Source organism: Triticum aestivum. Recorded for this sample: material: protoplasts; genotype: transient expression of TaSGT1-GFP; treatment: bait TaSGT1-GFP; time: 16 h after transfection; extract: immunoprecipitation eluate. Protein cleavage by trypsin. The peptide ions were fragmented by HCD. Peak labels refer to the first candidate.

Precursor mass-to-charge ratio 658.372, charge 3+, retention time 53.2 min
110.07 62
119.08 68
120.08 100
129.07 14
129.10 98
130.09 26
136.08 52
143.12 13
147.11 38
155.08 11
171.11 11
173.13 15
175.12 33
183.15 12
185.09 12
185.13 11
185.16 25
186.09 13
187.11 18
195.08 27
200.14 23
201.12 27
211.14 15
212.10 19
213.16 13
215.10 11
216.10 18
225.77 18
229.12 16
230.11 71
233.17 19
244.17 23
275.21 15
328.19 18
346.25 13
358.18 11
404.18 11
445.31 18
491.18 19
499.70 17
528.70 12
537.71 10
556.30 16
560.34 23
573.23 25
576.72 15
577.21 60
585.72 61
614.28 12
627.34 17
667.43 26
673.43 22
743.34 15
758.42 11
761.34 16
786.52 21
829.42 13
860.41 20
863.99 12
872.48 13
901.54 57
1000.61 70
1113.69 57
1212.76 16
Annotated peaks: [(129.10, "y1-18"), (130.09, "y1-17"), (147.11, "y1"), (212.10, "b2-18"), (230.11, "b2"), (275.21, "y2"), (328.19, "internal IVD"), (346.25, "y3"), (358.18, "b3"), (404.18, "internal QTSS"), (445.31, "y4"), (560.34, "y5"), (673.43, "y6"), (743.34, "b7-18"), (761.34, "b7"), (786.52, "y7"), (860.41, "b8"), (863.99, "y16-17(2+)"), (901.54, "y8"), (1000.61, "y9"), (1113.69, "y10"), (1212.76, "y11")]
Candidate sequences:
1. TQQTSSQVIVDLLDVAKK [probable]
Mods: none | Calculated mass: 1972.0841 Da | Explained intensity: 40% | Bonds covered: 13 of 17 | Neutral mass: 1972.094 Da